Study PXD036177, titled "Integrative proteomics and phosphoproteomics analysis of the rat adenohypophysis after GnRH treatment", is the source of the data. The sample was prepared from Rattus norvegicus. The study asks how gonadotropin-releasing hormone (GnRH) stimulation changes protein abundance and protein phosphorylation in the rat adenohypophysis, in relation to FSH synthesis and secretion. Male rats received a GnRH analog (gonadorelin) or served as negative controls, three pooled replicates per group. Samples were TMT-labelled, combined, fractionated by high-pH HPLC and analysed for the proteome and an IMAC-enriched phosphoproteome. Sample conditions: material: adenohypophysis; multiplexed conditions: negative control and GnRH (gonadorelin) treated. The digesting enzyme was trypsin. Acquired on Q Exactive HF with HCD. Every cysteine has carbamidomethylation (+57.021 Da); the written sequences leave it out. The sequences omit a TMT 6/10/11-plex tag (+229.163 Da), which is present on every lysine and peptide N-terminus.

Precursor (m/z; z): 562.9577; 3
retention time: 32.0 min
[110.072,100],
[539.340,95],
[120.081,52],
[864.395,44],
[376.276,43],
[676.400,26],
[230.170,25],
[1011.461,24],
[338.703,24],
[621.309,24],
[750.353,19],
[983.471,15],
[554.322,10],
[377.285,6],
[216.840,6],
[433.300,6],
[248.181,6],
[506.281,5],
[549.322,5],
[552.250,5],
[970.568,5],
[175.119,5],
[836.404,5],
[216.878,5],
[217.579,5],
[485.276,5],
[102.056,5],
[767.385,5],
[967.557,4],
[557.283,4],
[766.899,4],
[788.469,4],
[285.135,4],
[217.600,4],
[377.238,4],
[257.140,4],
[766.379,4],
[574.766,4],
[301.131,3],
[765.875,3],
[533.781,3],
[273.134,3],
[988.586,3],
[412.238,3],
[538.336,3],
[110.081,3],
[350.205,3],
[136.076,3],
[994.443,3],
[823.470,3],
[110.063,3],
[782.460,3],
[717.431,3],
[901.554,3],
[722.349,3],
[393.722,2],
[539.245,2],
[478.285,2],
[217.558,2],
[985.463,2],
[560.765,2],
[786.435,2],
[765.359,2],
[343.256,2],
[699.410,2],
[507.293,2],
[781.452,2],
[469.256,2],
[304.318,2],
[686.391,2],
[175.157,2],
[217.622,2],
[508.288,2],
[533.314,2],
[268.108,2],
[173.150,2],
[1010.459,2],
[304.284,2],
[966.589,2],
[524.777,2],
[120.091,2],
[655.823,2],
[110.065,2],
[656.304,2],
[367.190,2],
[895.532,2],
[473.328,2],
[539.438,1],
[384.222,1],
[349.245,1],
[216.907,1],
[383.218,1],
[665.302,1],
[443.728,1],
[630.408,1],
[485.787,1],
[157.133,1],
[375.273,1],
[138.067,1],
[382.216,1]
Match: FEDENFHYK - very high
Elemental formula: C73[13C]8H113N15[15N]2O22
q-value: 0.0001
Residues whose order the peaks leave open: none
Assignments:
Imm-E	102.056
Imm-H	110.072
Imm-F	120.081
Imm-Y	136.076
whole tag	230.170
int(FH-CO)	257.140
int(HY-CO)	273.134
int(FH)	285.135
int(HY)	301.131
y3^2	338.703
a1	349.245
y1	376.276
b1	377.238
y4^2	412.238
y5^2	469.256
a2	478.285
b2	506.281
y6-H2O^2	524.777
y6^2	533.781
y2	539.340
precursor-NH3^3	557.283
b7^2	574.766
b3	621.309
y8^2	655.823
b8^2	656.304
y3	676.400
b4	750.353
y4	823.470
a5	836.404
b5	864.395
a6	983.471
b6-NH3	994.443
b6	1011.461